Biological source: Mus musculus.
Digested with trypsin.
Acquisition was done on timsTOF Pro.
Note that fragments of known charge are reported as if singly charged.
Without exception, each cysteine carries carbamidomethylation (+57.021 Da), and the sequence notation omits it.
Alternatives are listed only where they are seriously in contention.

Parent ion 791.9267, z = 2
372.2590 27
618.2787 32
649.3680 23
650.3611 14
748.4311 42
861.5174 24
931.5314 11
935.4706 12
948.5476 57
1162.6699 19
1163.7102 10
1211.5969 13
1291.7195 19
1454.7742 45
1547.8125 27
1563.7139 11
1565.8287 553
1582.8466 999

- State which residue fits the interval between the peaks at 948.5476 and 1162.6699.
  Observed difference: 214.1223. Matching residue: lysine (K) with hydroxyisobutyrylation. Residue mass: 214.1317.

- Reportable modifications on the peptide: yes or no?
  Yes, it has hydroxyisobutyrylation on K4.

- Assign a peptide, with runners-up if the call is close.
  QYEK[hydroxyisobutyryl]SIVNYKPK
Confidence: fairly high, 90%

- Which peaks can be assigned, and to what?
  m/z 372.2590: y3
m/z 618.2787: b4-NH3
m/z 649.3680: y5
m/z 748.4311: y6
m/z 861.5174: y7
m/z 931.5314: y8-NH3
m/z 948.5476: y8
m/z 1162.6699: y9
m/z 1211.5969: b9
m/z 1291.7195: y10
m/z 1454.7742: y11
m/z 1582.8466: parent